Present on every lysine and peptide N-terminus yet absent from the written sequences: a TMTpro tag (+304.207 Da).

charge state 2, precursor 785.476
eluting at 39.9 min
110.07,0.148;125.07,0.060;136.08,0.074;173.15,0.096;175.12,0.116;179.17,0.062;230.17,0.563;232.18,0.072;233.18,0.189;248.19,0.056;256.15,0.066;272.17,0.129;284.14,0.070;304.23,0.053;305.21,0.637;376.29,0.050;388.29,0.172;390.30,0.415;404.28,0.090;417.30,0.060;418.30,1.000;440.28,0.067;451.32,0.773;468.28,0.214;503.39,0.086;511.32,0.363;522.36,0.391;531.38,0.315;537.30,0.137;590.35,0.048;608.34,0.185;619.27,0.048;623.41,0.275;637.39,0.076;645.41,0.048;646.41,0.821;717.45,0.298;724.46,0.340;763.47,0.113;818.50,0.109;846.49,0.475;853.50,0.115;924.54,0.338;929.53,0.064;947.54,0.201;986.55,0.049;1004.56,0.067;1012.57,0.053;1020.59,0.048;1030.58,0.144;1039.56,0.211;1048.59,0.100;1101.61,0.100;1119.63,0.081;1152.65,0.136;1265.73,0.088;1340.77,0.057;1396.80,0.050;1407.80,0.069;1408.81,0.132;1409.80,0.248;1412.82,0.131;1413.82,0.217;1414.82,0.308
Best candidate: LIDAETTAK
Probability: 99%
Elemental formula: C57[13C]14H122N12[15N]4O22 | Theoretical neutral mass: 1568.9271 Da | Intensity explained: 60% | Bond coverage: 8 of 8 | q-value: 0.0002 | Observed mass: 1568.937 Da | Order not shown by the fragments: none
Marked peaks: 305.21 -> cleaved tag, 390.30 -> a1+, 418.30 -> b1+, 451.32 -> y1+, 503.39 -> a2+, 522.36 -> y2+, 531.38 -> b2+, 623.41 -> y3+, 646.41 -> b3+, 717.45 -> b4+, 724.46 -> y4+, 818.50 -> a5+, 846.49 -> b5+, 853.50 -> y5+, 924.54 -> y6+, 929.53 -> b6-H2O+, 947.54 -> b6+, 1020.59 -> a7+, 1030.58 -> b7-H2O+, 1039.56 -> y7+, 1048.59 -> b7+, 1101.61 -> b8-H2O+, 1119.63 -> b8+, 1152.65 -> y8+

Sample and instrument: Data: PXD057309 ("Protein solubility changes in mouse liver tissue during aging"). Origin (species): Mus musculus. Recorded for this sample: run type: fraction series; material: liver; fraction: 40. Proteins were proteolysed with trypsin. The measurements used Orbitrap Exploris 480 as the mass spectrometer and HCD for fragmentation.